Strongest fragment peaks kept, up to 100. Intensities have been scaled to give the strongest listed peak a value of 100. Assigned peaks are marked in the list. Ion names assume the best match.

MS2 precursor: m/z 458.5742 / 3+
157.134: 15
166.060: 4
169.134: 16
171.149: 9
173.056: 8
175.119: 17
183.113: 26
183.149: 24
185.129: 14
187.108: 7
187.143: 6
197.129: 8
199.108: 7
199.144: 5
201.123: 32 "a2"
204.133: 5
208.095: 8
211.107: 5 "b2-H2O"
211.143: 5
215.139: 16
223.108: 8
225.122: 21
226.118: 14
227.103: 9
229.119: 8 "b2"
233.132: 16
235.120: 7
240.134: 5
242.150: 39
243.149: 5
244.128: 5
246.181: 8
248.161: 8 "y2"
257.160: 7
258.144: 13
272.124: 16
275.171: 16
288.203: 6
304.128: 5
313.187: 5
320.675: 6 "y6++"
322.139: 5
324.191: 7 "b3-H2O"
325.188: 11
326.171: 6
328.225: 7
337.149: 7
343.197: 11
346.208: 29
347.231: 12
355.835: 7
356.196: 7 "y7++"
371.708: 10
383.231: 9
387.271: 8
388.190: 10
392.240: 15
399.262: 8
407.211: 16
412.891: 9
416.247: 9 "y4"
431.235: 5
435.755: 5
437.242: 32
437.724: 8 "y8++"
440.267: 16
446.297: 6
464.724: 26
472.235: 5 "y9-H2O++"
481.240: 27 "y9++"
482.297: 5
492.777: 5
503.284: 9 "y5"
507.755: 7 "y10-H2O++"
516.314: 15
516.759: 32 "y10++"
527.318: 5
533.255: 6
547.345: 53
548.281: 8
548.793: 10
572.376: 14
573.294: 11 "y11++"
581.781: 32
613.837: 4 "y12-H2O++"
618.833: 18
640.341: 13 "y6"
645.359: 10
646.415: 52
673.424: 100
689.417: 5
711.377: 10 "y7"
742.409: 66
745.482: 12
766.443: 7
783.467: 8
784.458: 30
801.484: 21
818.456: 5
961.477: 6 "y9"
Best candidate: EVLASYAHSPATK
Confidence in the match: secure
Alternative assignments: -
Mods: none
Molecular formula: C61H96N16O20
Precursor error: +1.5 ppm
Backbone bonds with an ion: 9 of 12
Protein match: Endonuclease MutS2 (mutS2, O67287)
Position in protein: 16-28
Organism: Aquifex aeolicus
Neutral mass: 1372.701 Da

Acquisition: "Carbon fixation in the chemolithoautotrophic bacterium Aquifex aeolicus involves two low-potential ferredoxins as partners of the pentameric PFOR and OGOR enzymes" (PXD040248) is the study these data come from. Organism: Aquifex aeolicus. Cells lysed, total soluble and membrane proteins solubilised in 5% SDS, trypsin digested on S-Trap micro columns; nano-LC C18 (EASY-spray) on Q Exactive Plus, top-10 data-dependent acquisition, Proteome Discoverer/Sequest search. Experimental condition: strain: VF5; material: cells; medium: SME mineral medium with thiosulfate under H2/CO2; time: late exponential phase; extract: total protein extract (5% SDS), S-Trap digestion. Protein cleavage by trypsin. For these spectra the fragmentation method was HCD.